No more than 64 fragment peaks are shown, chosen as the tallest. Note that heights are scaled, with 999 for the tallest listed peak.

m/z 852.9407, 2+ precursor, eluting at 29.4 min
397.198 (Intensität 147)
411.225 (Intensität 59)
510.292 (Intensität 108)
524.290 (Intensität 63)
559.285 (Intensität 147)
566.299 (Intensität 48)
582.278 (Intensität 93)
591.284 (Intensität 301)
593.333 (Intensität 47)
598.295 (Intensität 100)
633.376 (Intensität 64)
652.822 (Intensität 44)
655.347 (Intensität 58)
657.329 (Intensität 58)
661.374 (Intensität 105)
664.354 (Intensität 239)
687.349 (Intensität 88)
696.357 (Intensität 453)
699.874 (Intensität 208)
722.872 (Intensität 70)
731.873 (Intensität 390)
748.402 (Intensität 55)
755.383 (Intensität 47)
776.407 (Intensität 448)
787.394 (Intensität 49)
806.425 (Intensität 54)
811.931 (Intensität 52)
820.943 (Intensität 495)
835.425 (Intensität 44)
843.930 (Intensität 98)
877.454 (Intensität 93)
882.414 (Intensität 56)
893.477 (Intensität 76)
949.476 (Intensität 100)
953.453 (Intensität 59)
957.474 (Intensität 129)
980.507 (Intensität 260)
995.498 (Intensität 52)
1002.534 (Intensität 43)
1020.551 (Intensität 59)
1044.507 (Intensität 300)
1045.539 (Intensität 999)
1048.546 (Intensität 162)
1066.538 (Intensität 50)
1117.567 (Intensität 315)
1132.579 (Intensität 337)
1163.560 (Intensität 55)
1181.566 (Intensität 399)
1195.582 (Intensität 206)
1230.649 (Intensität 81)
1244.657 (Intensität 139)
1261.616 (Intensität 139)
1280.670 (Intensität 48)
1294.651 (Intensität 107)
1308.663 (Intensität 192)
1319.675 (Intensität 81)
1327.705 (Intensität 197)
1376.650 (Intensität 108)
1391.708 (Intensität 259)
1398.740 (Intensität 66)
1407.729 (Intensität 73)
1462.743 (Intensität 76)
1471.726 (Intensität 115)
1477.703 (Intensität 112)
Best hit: IEAPIHSSNVM[Oxidation]LYSK (confident, 99%)
Matched intensity: 67% | Backbone bonds with an ion: 12 of 14
Peak assignments:
* 411.225 = b4
* 510.292 = y4
* 559.285 = y10-CH4SO++
* 582.278 = y10-H2O++
* 591.284 = y10++
* 593.333 = y5-CH4SO
* 598.295 = b11++
* 633.376 = a6
* 657.329 = y5
* 661.374 = b6
* 664.354 = y12-CH4SO++
* 687.349 = y12-H2O++
* 696.357 = y12++
* 699.874 = y13-CH4SO++
* 722.872 = y13-H2O++
* 731.873 = y13++
* 748.402 = b7
* 787.394 = y14-H2O++
* 820.943 = prec-CH4SO++
* 835.425 = b8
* 843.930 = prec-H2O++
* 893.477 = y8-CH4SO
* 949.476 = b9
* 957.474 = y8
* 980.507 = y9-CH4SO
* 1020.551 = a10
* 1044.507 = y9
* 1048.546 = b10
* 1117.567 = y10-CH4SO
* 1163.560 = y10-H2O
* 1181.566 = y10
* 1195.582 = b11
* 1230.649 = y11-CH4SO
* 1280.670 = a12
* 1294.651 = y11
* 1308.663 = b12
* 1327.705 = y12-CH4SO
* 1391.708 = y12
* 1398.740 = y13-CH4SO
* 1407.729 = b13-CH4SO
* 1462.743 = y13
* 1471.726 = b13
Likely also present: LNTDESPATPGQYGVR (2+, m/z 852.91): y7 776.407, y8 877.454, y11 1132.579, y12 1261.616, y13 1376.650, y14 1477.703

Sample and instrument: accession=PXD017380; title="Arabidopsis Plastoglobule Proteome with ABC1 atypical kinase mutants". Sample from Arabidopsis thaliana. Sample conditions: strain: Col-0; time: 2.5 weeks growth; medium: soil, 16 hour photoperiod. Protease: trypsin. MS/MS acquired on Q Exactive.